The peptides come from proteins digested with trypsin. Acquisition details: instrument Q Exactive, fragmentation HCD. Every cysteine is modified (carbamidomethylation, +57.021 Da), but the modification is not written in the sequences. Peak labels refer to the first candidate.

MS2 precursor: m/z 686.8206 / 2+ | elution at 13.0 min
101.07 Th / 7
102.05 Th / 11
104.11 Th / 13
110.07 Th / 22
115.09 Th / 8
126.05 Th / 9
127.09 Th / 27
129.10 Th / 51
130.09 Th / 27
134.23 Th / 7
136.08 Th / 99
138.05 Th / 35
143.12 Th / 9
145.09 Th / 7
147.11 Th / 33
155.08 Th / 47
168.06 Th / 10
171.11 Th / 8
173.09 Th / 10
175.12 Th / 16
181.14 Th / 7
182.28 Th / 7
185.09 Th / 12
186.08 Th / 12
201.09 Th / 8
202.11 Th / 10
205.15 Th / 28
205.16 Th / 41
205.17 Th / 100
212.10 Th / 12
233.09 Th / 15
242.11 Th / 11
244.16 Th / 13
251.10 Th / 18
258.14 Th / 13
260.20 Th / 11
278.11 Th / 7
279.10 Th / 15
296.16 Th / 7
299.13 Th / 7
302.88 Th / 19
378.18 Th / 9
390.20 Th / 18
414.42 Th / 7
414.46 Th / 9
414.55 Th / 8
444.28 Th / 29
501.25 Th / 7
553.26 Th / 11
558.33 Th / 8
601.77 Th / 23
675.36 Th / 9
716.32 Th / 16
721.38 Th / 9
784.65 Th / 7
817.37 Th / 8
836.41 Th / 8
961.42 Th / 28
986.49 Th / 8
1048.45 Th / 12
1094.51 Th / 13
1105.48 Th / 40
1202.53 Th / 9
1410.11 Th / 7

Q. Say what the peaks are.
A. 102.05 [immonium E], 129.10 [y1-H2O], 130.09 [y1-NH3], 136.08 [immonium Y], 143.12 [a2], 147.11 [y1], 171.11 [b2], 212.10 [int GPG], 242.11 [int PGS], 258.14 [y2-H2O], 299.13 [int GPGS], 390.20 [y3], 553.26 [y4], 601.77 [y11^2+], 716.32 [y5], 817.37 [y6], 961.42 [y8], 1048.45 [y9], 1105.48 [y10], 1202.53 [y11]

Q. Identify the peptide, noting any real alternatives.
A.
  IGPGSGSTYYNEK (99%)